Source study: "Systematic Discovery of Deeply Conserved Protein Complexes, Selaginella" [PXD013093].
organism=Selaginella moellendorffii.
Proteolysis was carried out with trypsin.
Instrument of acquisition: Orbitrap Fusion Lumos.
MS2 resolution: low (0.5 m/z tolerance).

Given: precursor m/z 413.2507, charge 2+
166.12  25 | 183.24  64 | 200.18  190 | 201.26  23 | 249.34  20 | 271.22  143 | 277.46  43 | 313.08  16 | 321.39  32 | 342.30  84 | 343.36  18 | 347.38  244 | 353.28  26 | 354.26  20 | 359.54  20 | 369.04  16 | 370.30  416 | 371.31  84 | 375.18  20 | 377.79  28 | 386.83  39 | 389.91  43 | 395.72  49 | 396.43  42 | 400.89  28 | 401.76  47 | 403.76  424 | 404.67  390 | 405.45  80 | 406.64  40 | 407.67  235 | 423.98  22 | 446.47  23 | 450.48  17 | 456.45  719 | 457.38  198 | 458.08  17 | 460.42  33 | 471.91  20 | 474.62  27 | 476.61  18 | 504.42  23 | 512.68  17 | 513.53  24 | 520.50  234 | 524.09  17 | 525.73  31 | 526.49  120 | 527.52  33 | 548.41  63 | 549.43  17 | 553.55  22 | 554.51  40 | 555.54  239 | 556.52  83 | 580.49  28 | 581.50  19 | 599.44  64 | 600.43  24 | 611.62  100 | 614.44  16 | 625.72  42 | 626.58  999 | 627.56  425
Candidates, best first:
  AQAVPIAR - almost certain
Modified residues: none
Formula: C36H64N12O10
Error: +0.0 ppm
Matched intensity: 61%
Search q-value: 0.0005
Residues the ladder does not order: A1-Q2, P5-I6, A7-R8
Matched peaks: y4 (456.45), y5 (555.54), y6 (626.58), b2 (200.18), b3 (271.22), b4 (370.30), b6 (580.49), b2-NH3 (183.24), b4-NH3 (353.28), y3-NH3 or a4 (342.30), prec-H2O^2+ (403.76), b4 isotope (371.31), y4 isotope (457.38), y5 isotope (556.52), y6 isotope (627.56)